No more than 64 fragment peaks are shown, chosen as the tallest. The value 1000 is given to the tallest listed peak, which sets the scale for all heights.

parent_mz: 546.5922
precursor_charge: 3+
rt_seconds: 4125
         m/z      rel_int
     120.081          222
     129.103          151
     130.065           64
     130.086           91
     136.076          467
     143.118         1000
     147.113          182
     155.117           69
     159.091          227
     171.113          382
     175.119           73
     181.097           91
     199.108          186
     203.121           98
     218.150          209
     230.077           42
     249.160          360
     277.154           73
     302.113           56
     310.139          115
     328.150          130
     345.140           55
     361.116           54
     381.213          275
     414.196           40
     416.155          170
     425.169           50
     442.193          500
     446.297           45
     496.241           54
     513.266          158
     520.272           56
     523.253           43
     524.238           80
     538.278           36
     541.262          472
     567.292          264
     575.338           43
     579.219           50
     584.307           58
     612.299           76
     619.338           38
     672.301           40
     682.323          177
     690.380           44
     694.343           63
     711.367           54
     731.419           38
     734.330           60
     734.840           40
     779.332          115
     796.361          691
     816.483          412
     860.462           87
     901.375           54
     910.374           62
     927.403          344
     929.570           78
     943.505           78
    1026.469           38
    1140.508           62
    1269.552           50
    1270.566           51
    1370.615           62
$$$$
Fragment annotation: 143.12 is a2, 796.36 is y6, 442.19 is internal PTEN, 541.26 is internal PTENV, 136.08 is immonium Y, 171.11 is b2, 927.40 is y7, 381.21 is y3, 567.29 is y4, 159.09 is immonium W, 218.15 is y2, 199.11 is internal PT, 147.11 is y1, 682.32 is y5, 416.16 is internal NDW, 129.10 is y1-H2O, 328.15 is internal PTE, 779.33 is y6-NH3, 310.14 is internal PTE-H2O, 130.09 is y1-NH3, 181.10 is internal PT-H2O, 612.30 is b6, 694.34 is b7-NH3, 1140.51 is y9, 910.37 is y7-NH3, 1370.62 is y11, 734.33 is y12(2+), 584.31 is a6, 302.11 is internal DW, 345.14 is internal TEN, 361.12 is internal MND, 711.37 is b7, 1270.57 is y10 M+1, 1269.55 is y10, 579.22 is internal NDWY, 230.08 is internal ND, 672.30 is internal PTENVM, 1026.47 is y8
Call: GLPTENVMNDWYAK
Assignment confidence: 99%
Other candidates: -
Molecular formula: C73H108N18O23S
Monoisotopic mass: 1636.7555 Da
Error: -0.5 ppm
Matched intensity: 75%
Bond coverage: 12 of 13
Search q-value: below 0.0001
Residues the ladder does not order: G1-L2

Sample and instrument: The sample is from Paracoccus denitrificans SD1. Conditions of this sample: material: cells. Protease for the digest: trypsin. Recorded with HCD fragmentation (instrument: Orbitrap Exploris 480).